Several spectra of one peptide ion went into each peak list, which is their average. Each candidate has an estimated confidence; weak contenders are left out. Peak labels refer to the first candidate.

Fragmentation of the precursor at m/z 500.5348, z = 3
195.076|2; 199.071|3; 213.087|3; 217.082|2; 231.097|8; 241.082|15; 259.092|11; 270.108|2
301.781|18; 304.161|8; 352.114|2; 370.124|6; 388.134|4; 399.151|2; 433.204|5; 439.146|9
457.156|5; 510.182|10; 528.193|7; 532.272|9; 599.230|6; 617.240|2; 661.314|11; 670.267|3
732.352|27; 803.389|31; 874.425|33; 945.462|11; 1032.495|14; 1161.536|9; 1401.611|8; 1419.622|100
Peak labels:
* 304.161 = y2 +ER
* 433.204 = y3 +E
* 532.272 = y4 +V
* 661.314 = y5 +E
* 732.352 = y6 +A
* 803.389 = y7 +A
* 874.425 = y8 +A
* 945.462 = y9 +A
* 259.092 = b2 +EE
* 388.134 = b3 +E
* 241.082 = b2-H2O
* 370.124 = b3-H2O
* 457.156 = b4-H3PO4
* 528.193 = b5-H3PO4
* 599.230 = b6-H3PO4
* 670.267 = b7-H3PO4
* 231.097 = a2
Peptide call: EEES[Phospho]AAAAEVEER 0.99
PTMs: phosphorylation on S4; Formula: C56H91N16O30P; Theoretical neutral mass: 1498.5825 Da

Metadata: Source species: Escherichia coli. The data were collected using HCD fragmentation.